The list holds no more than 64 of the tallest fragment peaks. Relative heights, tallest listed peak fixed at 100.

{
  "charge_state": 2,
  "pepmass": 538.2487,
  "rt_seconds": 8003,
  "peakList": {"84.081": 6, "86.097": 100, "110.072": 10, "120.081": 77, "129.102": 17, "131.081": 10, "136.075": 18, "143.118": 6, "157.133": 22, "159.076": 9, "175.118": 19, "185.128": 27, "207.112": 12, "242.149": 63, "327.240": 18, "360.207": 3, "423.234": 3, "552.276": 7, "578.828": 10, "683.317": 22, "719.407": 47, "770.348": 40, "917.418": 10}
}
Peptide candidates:
  ASFSMEFTR | very high, 99%
PTMs: none
Precursor mass error: +2.2 ppm
Explained intensity: 35%
Bonds covered: 6 of 8
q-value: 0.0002
Protein match: Elongation factor G 2 (fusB, Q88FI4)
Organism: Pseudomonas putida
Ion assignments:
imm(F) 120.081
a2 131.081
b2 159.076
y1 175.118
y3 423.234
y4 552.276
y5 683.317
y6 770.348
y7 917.418

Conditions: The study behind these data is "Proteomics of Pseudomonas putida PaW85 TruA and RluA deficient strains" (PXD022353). In terms of species, the sample is from Pseudomonas putida KT2440. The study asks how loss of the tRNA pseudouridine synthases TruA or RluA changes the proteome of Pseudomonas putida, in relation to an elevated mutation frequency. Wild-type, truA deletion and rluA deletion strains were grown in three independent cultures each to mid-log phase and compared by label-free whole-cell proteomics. Experimental condition: strain: PaW85 (KT2440 isogenic); material: whole cells; genotype: truA deletion; medium: M9 glucose + casamino acids; time: mid-log phase. Digestion protease: trypsin. These spectra were measured on LTQ Orbitrap XL.